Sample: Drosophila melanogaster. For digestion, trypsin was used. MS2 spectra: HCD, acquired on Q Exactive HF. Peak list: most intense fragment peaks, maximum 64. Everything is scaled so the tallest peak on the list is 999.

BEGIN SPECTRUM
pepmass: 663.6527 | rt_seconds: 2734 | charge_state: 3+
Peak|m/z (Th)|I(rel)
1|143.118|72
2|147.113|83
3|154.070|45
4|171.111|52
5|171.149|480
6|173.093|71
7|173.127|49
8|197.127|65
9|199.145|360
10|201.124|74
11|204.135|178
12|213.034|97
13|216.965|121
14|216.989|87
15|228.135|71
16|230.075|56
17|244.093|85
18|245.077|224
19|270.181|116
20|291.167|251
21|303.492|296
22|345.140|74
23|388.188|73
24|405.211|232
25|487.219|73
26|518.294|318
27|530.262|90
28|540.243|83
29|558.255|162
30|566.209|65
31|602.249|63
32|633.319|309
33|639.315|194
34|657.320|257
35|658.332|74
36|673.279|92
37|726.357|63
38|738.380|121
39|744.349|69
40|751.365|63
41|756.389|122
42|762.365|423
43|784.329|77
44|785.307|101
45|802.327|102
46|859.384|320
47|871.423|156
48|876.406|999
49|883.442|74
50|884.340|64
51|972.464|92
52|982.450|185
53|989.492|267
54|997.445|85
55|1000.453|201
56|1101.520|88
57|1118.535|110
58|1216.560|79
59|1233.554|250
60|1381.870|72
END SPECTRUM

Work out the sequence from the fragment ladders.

The precursor ion at m/z 663.6527 carries charge 3+, so its neutral mass is 1987.936 Da.

y fragments, read from the C-terminus, starting with one water and one proton (19.018):
y1 147.113: +128.095 = K
y2 204.135: +57.022 = G
y3 291.167: +87.032 = S
y4 405.211: +114.044 = N
y5 518.294: +113.083 = L/I
y6 633.319: +115.025 = D
y7 762.365: +129.046 = E
y8 876.406: +114.041 = N
y9 989.492: +113.086 = L/I
y10 1118.535: +129.043 = E
y11 1233.554: +115.019 = D
The gap from the last y ion to the whole peptide (MH+) is 755.39, which corresponds to a gap that this step does not resolve

b-ion series, N-terminus onward, starting at 1.007 (a proton):
b2 199.145: +198.138 = perhaps V + V
b3 270.181: +71.036 = A
b? 657.320: +387.139 = a gap that this step does not resolve
b? 756.389: +99.069 = V
b? 871.423: +115.034 = D
b? 1000.453: +129.030 = E

So far the sequence reads [198.138]A[387.139]VDELNEDLNSGK, with masses in place of the unread parts. Each L may be isoleucine.

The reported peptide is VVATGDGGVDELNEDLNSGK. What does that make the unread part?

Gap 198.138 -> VV (198.137)
Gap 387.139 -> TGDGG (387.139)
Peptide mass: 1987.933 Da (calculated).

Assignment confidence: high, 99%
Fragment matches: 147.113 -> y(1) +K; 204.135 -> y(2) +G; 291.167 -> y(3) +S; 405.211 -> y(4) +N; 518.294 -> y(5) +L; 633.319 -> y(6) +D; 762.365 -> y(7) +E; 876.406 -> y(8) +N; 989.492 -> y(9) +L; 1118.535 -> y(10) +E; 1233.554 -> y(11) +D; 199.145 -> b(2) +VV; 270.181 -> b(3) +A; 657.320 -> b(8); 756.389 -> b(9) +V; 871.423 -> b(10) +D; 1000.453 -> b(11) +E; 388.188 -> y(4)-NH3; 744.349 -> y(7)-H2O; 859.384 -> y(8)-NH3; 972.464 -> y(9)-NH3; 1101.520 -> y(10)-NH3; 639.315 -> b(8)-H2O; 738.380 -> b(9)-H2O; 982.450 -> b(11)-H2O; 171.149 -> a(2); 173.093 -> int(AT); 228.135 -> int(LN); 244.093 -> int(NE); 245.077 -> int(DE); 345.140 -> int(ATGD)